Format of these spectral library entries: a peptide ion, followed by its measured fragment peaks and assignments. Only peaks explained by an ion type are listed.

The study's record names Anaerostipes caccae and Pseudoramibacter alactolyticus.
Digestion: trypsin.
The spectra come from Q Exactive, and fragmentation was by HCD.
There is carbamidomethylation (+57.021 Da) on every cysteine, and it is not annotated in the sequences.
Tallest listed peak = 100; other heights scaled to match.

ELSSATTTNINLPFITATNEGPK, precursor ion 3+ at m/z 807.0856
183.149 = 19 internal-LP-CO
201.124 = 10 internal-LS
211.144 = 22 internal-LP
215.139 = 17 a2
217.134 = 18 internal-PF-CO
228.134 = 8 internal-NI
243.133 = 5 b2
245.128 = 21 internal-PF
301.188 = 10 y3
358.212 = 6 internal-LPF
430.230 = 7 y4
544.273 = 12 y5
587.807 = 13 y11++
645.321 = 17 y6
672.326 = 6 b7-H2O
716.355 = 27 y7
817.405 = 54 y8
887.416 = 5 b9-H2O
905.419 = 6 b9
930.490 = 32 y9
1000.493 = 8 b10-H2O
1018.509 = 9 b10
1059.566 = 14 y10-H2O
1077.558 = 17 y10
1115.542 = 5 b11-NH3
1132.540 = 8 b11
1156.605 = 5 y11-H2O
1157.589 = 7 y11-NH3
1174.617 = 100 y11
1227.607 = 8 b12-H2O
1245.630 = 7 b12
1287.717 = 5 y12
1401.725 = 7 y13
Match confidence: 0.99

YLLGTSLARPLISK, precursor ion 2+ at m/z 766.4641
129.102 = 29 y1-H2O
130.087 = 7 y1-NH3
136.076 = 79 immonium Y
143.118 = 5 internal-LG-CO
147.112 = 12 y1
157.134 = 5 internal-LA-CO
171.112 = 6 internal-LG
183.149 = 6 internal-PL-CO
185.129 = 5 internal-LA
211.143 = 7 internal-PL
216.134 = 6 y2-H2O
234.144 = 31 y2
249.159 = 100 a2
277.154 = 86 b2
557.363 = 10 y5
571.847 = 5 y11++
619.388 = 5 y12-H2O++
628.386 = 30 y12++
684.925 = 10 y13++
757.455 = 10 prec-H2O++
784.508 = 20 y7
975.545 = 11 b9
984.624 = 35 y9
1085.666 = 22 y10
1125.667 = 6 y11-NH3
1142.688 = 97 y11
1255.771 = 73 y12
1270.780 = 7 a12
1298.784 = 19 b12
1385.790 = 5 b13
Match confidence: 0.99

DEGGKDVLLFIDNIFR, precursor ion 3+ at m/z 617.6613
175.119 = 14 y1
217.081 = 12 a2
549.316 = 35 y4
664.344 = 100 y5
701.311 = 34 b7
777.424 = 49 y6
814.392 = 52 b8
924.495 = 57 y7
927.477 = 29 b9
1037.579 = 11 y8
1074.549 = 16 b10
Match confidence: 0.99

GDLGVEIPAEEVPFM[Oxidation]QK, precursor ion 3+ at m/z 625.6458
129.103 = 25 y1-H2O
147.112 = 10 y1
286.140 = 25 b3
298.140 = 14 internal-PAE
325.152 = 6 b4-H2O
333.667 = 21 y5++
343.163 = 7 b4
358.209 = 8 y3-CH4SO
399.227 = 5 internal-LGVE
422.210 = 11 y3
427.184 = 21 internal-PAEE
442.229 = 7 b5
569.276 = 7 y4
571.279 = 9 b6
596.299 = 8 y10++
602.331 = 35 y5-CH4SO
649.312 = 7 y5-NH3
666.329 = 100 y5
684.352 = 9 b7
765.401 = 11 y6
894.443 = 7 y7
1094.517 = 8 y9
1191.578 = 6 y10
Match confidence: 0.99